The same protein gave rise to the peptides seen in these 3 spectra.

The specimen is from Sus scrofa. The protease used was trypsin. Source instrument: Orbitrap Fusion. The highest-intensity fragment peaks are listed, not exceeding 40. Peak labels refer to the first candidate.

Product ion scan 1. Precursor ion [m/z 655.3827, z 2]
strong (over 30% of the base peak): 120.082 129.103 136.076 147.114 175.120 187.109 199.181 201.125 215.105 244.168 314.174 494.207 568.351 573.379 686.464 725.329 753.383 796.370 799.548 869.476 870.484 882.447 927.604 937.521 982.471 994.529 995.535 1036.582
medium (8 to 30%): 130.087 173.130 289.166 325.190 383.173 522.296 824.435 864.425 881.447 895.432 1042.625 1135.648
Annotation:
y1: 175.120
b3: 383.173
b4-NH3: 494.207
y5: 573.379
y6: 686.464
y7: 799.548
b7: 824.435
y8: 927.604
b8: 937.521
b9: 1036.582
y9: 1042.625
b10: 1135.648
Best candidate: [Gln->pyro-Glu]-QRDQLLSLVVR
Confidence in the match: firm, 99%

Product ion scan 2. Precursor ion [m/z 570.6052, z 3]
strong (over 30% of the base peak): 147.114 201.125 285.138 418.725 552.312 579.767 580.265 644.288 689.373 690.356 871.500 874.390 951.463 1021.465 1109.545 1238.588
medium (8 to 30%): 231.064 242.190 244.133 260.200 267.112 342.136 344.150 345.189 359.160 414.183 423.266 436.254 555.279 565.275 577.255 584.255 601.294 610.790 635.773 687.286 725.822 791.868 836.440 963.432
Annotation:
y1: 147.114
internal-DD: 231.064
y2-H2O: 242.190
b2: 244.133
y2: 260.200
internal-HE: 267.112
internal-FH: 285.138
b3-NH3: 342.136
internal-DDL: 344.150
y5 2+: 345.189
b3: 359.160
internal-FHE: 414.183
y6 2+: 418.725
y3: 423.266
y4: 552.312
y9 2+: 555.279
b10 2+: 579.767
b10 2+ isotope: 580.265
b5: 601.294
y10-H2O 2+: 610.790
b11-NH3 2+: 635.773
b11 2+: 644.288
y5: 689.373
b12 2+: 725.822
y6: 836.440
b8: 874.390
y7: 951.463
b9: 1021.465
y9: 1109.545
y10: 1238.588
Best candidate: KDDLEGTDFHEYLK
Confidence in the match: firm, 99%

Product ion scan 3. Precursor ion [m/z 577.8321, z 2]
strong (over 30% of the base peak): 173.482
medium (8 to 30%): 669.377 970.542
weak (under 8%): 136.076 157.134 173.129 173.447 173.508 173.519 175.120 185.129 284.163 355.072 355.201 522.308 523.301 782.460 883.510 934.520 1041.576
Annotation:
a2: 157.134
y1: 175.120
b2: 185.129
b4-H2O: 355.201
y4: 522.308
y5: 669.377
y6: 782.460
y7: 883.510
y8: 970.542
y9: 1041.576
Best candidate: IASTLFSLFR
Confidence in the match: firm, 99%

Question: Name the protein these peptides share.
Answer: GTPase, IMAP family member 4 (GIMAP4, A0A8D0I2N2).

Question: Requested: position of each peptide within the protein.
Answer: KDDLEGTDFHEYLK (155-168), QRDQLLSLVVR (200-210), IASTLFSLFR (312-321).

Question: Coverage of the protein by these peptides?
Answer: Together they cover 35 out of 322 residues (11%).